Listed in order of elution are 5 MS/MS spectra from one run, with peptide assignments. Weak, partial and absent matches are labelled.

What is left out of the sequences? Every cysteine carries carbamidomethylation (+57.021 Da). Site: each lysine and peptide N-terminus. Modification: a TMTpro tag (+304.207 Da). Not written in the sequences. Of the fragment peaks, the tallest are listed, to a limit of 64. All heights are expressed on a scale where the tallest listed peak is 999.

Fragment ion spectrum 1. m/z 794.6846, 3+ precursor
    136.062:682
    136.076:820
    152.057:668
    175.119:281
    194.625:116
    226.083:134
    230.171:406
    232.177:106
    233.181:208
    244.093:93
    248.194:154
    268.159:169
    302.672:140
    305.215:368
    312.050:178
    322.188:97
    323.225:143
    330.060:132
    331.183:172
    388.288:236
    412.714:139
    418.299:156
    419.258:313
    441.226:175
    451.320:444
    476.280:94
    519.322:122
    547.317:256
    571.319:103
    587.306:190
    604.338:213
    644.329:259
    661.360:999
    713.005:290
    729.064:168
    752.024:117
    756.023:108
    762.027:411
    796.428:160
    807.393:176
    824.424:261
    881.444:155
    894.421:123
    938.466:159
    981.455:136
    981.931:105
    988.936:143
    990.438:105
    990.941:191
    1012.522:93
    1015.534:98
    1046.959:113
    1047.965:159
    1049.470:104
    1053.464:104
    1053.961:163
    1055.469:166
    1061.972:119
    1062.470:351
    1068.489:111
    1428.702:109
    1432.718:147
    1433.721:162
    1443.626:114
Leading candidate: NQGGYGGSSSSSSYGS[+79.9663]GRRF, probability 35%; alternatively NQGGYGGSSSSSS[+79.9663]YGSGRRF, probability 10%; alternatively NQGGYGGSSSSS[+79.9663]SYGSGRRF, probability 10%; alternatively NQGGYGGSSSS[+79.9663]SSYGSGRRF, probability 10%
The peaks do not settle the modification site.
What each peak is, taking the likeliest candidate:
mz,ion
136.076,immonium Y
268.159,y_4^2
302.672,y_5-98^2
305.215,cleaved tag
322.188,y_2
331.183,y_6-98^2
412.714,y_7-98^2
419.258,b_1
519.322,a_2
547.317,b_2
587.306,b_3-17
604.338,b_3
644.329,b_4-17
661.360,b_4
762.027,prec-98^3
796.428,a_5
807.393,b_5-17
824.424,b_5
881.444,b_6
938.466,b_7
1443.626,b_13-17

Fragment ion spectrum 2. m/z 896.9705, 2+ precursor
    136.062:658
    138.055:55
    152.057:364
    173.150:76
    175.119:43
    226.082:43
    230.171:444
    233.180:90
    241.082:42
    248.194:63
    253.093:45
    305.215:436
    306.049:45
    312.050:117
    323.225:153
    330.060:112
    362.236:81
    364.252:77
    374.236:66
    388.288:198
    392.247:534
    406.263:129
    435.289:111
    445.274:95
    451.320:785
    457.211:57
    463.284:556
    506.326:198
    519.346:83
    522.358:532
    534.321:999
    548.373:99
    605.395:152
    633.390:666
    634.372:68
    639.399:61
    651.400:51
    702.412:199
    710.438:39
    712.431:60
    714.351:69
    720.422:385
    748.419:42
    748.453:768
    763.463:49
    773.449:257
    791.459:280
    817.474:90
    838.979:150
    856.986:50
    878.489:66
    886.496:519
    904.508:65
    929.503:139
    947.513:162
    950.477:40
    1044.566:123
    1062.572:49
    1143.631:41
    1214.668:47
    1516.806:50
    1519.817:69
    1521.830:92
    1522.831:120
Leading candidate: SAAVSASS[+79.9663]PEAK, probability 99%
Mods: phosphorylation on S8
What each peak is:
mz,ion
305.215,cleaved tag
364.252,a_1
392.247,b_1
435.289,a_2
445.274,b_2-18
451.320,y_1
463.284,b_2
506.326,a_3
522.358,y_2
534.321,b_3
605.395,a_4
633.390,b_4
634.372,y_3-17
651.400,y_3
702.412,b_5-18
720.422,b_5
748.453,y_4
763.463,a_6
773.449,b_6-18
791.459,b_6
817.474,y_5-98
878.489,b_7
904.508,y_6-98
947.513,b_8-98
1044.566,b_9-98
1062.572,y_8-98

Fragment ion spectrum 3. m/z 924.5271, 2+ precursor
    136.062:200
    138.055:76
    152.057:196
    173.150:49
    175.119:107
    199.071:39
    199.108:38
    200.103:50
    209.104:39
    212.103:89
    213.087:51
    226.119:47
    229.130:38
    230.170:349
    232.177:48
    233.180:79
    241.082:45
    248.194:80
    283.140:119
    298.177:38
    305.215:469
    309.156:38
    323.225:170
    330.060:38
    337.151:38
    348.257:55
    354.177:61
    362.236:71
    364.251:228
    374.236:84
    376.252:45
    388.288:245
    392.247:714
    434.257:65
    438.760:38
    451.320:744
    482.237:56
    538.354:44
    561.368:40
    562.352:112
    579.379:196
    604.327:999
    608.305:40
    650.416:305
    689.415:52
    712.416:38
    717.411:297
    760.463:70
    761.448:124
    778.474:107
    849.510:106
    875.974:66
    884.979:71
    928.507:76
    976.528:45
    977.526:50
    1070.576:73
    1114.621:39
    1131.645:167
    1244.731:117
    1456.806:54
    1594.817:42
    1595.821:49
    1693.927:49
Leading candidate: SPDLPNAAQAQK, probability 99%
Mods: only the fixed ones
What each peak is:
mz,ion
200.103,internal AQ
212.103,internal PN
213.087,internal PD
283.140,internal PNA
305.215,cleaved tag
354.177,internal PNAA
364.251,a_1
392.247,b_1
451.320,y_1
482.237,internal PNAAQ
561.368,y_2-18
562.352,y_2-17
579.379,y_2
604.327,b_3
608.305,internal PDLPNA
650.416,y_3
689.415,a_4
717.411,b_4
760.463,y_4-18
761.448,y_4-17
778.474,y_4
849.510,y_5
928.507,b_6
1070.576,b_8
1114.621,y_8-17
1131.645,y_8
1244.731,y_9
1456.806,y_11

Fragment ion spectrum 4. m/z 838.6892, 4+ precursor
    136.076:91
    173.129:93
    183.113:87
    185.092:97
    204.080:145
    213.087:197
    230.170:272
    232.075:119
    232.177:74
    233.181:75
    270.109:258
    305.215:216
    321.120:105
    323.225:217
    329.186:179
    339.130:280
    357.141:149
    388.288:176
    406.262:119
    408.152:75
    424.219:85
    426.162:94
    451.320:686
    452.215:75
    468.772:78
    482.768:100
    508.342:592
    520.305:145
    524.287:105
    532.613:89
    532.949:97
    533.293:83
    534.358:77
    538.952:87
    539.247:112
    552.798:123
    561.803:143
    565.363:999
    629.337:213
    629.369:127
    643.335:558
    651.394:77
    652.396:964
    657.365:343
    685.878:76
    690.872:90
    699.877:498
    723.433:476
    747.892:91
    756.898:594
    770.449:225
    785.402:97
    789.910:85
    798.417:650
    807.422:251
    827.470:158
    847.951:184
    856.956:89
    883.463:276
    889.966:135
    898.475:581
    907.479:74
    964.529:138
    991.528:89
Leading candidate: TNHIGHTGYLNTVTVSPDGSLCASGGK, probability 99%
Mods: only the fixed ones
What each peak is:
mz,ion
136.076,immonium Y
185.092,internal SP
204.080,internal CA-28
213.087,internal PD
232.075,internal CA
270.109,internal PDG
305.215,cleaved tag
329.186,b_3^2
357.141,internal SPDG
406.262,b_1
451.320,y_1
482.768,b_6^2
508.342,y_2
520.305,b_2
524.287,b_7-18^2
533.293,b_7^2
552.798,b_8-18^2
561.803,b_8^2
565.363,y_3
629.369,a_3
643.335,b_9^2
652.396,y_4
657.365,b_3
690.872,b_10-18^2
699.877,b_10^2
723.433,y_5
747.892,b_11-18^2
756.898,b_11^2
770.449,b_4
798.417,b_12-18^2
807.422,b_12^2
827.470,b_5
847.951,b_13-18^2
856.956,b_13^2
883.463,y_6
898.475,b_14-18^2
907.479,b_14^2
964.529,b_6
991.528,b_16-18^2

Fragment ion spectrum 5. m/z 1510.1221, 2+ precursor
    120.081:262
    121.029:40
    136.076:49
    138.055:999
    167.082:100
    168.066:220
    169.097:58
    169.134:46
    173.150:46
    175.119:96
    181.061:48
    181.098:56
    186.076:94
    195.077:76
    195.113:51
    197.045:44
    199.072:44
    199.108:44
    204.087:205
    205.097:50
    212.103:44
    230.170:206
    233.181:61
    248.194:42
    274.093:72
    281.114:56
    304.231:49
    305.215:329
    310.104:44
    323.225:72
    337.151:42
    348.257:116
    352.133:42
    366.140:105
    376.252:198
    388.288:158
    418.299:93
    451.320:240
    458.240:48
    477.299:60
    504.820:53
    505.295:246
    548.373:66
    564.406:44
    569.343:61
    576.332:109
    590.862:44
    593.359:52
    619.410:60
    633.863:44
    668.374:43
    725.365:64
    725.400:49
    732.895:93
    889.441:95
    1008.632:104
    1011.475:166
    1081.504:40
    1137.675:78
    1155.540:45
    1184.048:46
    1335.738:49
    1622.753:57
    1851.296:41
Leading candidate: AEAKEES[+79.9663]EES[+79.9663]DEDM[+15.9949]GFGLFD, probability 90%
Mods: phosphorylation on S7, phosphorylation on S10 and oxidation on M14
What each peak is:
mz,ion
120.081,immonium F
281.114,y_2
305.215,cleaved tag
348.257,a_1
376.252,b_1
477.299,a_2
505.295,b_2
576.332,b_3
1008.632,b_4
1137.675,b_5
1335.738,b_7-98

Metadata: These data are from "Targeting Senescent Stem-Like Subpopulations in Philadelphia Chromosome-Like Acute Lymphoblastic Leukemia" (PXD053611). Derived from Mus musculus. The sample: run type: fraction series; material: leukemia cells from xenograft; health: CRLF2-rearranged Ph-like B-cell acute lymphoblastic leukemia; treatment: ruxolitinib in vivo; extract: TiO2 phosphopeptide enrichment; mixed channels: ruxolitinib 0, 3, 7, 28, 56 days in two xenograft models; fraction: 12. Digestion: trypsin. Fragment spectra were generated by HCD and measured on Q Exactive HF.